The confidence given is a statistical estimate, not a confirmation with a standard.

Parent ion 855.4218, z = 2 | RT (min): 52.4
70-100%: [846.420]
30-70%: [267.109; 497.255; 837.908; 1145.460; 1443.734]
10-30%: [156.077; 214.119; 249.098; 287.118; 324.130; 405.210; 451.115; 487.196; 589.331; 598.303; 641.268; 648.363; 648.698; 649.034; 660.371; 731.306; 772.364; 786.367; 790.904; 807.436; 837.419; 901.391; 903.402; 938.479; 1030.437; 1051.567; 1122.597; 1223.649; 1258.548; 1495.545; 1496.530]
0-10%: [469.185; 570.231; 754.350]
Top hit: EHGYTALMFAALSGNK [99%]
Chemical formula: C76H116N20O23S | Monoisotopic mass: 1708.8243 Da | Mass error: +2.8 ppm | Intensity explained: 52% | Precursor neutral mass: 1708.829 Da | Stretches of unproven order: A11-L12, S13-K16
Fragment matches: 249.10: b2-H2O, 267.11: b2, 324.13: b3, 405.21: y4, 469.19: b4-H2O, 487.20: b4, 570.23: b5-H2O, 589.33: y6, 641.27: b6-H2O, 660.37: y7, 754.35: b7-H2O, 772.36: b7, 790.90: y15++, 807.44: y8, 846.42: p-H2O++, 903.40: b8, 938.48: y9, 1051.57: y10, 1122.60: y11, 1223.65: y12, 1443.73: y14

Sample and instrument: Sample species: Homo sapiens. Tandem mass spectra were obtained by HCD.